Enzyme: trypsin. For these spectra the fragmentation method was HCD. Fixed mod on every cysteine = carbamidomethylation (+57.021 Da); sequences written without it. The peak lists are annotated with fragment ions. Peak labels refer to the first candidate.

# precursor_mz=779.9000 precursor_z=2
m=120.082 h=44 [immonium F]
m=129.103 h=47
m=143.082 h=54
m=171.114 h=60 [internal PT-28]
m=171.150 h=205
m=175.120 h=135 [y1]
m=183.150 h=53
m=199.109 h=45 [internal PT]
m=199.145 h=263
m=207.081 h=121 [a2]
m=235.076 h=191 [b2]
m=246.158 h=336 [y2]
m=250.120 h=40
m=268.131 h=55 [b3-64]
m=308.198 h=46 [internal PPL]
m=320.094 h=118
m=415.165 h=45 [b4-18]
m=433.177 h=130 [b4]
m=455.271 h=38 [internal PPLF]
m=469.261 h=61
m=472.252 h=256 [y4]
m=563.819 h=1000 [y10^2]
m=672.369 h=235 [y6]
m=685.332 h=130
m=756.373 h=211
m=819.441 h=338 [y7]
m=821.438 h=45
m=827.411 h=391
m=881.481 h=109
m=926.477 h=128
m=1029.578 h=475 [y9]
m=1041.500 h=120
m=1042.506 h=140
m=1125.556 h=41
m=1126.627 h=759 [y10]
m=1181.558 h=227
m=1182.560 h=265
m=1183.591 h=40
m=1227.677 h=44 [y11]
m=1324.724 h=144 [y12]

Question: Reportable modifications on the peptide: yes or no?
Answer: Yes, it carries oxidation on M1.

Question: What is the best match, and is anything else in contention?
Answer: M(ox)SPTPPLFSLPEAR (0.99)

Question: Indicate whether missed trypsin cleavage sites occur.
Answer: Count: 0.

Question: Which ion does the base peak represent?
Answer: Ion: y10^2. m/z: 563.819. Corresponds to the last 10 residues (PPLFSLPEAR), charge 2+.

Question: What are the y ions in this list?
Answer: y1, y2, y4, y6, y7, y9, y10, y11 and y12.